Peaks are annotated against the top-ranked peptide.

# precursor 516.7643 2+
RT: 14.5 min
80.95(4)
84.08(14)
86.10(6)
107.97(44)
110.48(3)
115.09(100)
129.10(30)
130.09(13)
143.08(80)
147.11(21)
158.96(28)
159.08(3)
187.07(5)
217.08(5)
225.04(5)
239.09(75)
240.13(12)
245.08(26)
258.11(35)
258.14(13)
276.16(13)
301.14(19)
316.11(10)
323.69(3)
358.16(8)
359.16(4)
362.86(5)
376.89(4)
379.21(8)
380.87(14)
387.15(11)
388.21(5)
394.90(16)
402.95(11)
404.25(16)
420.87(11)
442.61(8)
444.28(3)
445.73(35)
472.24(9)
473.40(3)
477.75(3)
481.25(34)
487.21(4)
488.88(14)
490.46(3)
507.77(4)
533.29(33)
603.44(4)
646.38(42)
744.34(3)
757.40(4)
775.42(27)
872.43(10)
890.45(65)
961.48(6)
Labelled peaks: {"147.11": "y1 +K", "276.16": "y2 +E", "404.25": "y3 +K", "533.29": "y4 +E", "646.38": "y5 +I", "323.69": "y5++", "775.42": "y6 +E", "388.21": "y6++", "890.45": "y7 +D", "445.73": "y7++", "961.48": "y8 +A", "481.25": "y8++", "143.08": "b2 +AA", "258.11": "b3 +D", "387.15": "b4 +E", "129.10": "y1-H2O", "130.09": "y1-NH3", "258.14": "y2-H2O", "757.40": "y6-H2O", "379.21": "y6-H2O++", "872.43": "y7-H2O", "472.24": "y8-H2O++", "115.09": "a2", "359.16": "a4", "507.77": "prec-H2O++", "159.08": "AD-CO internal", "187.07": "AD internal", "217.08": "DE-CO internal", "245.08": "DE internal", "316.11": "ADE internal", "358.16": "DEI internal", "487.21": "DEIE internal", "84.08": "Imm-K-NH3", "86.10": "Imm-L/I"}
Suggested sequence: AADEIEKEK 99%
Modified residues: none; Elemental formula: C43H73N11O18; Calculated mass: 1031.5135 Da; Explained intensity: 71%; Bonds covered: 8 of 8; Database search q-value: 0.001; Taxon: Homo sapiens; Order not fixed by the main ion series: none

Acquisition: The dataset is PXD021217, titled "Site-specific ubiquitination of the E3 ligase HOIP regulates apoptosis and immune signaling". The sample under study is from Homo sapiens. Conditions of this sample: strain: HEK293T; material: cells; extract: GST-linear TUBE pulldown, in-gel tryptic digest. The proteins had been digested by trypsin. Peptides were fragmented with HCD and the spectra were recorded on Q Exactive.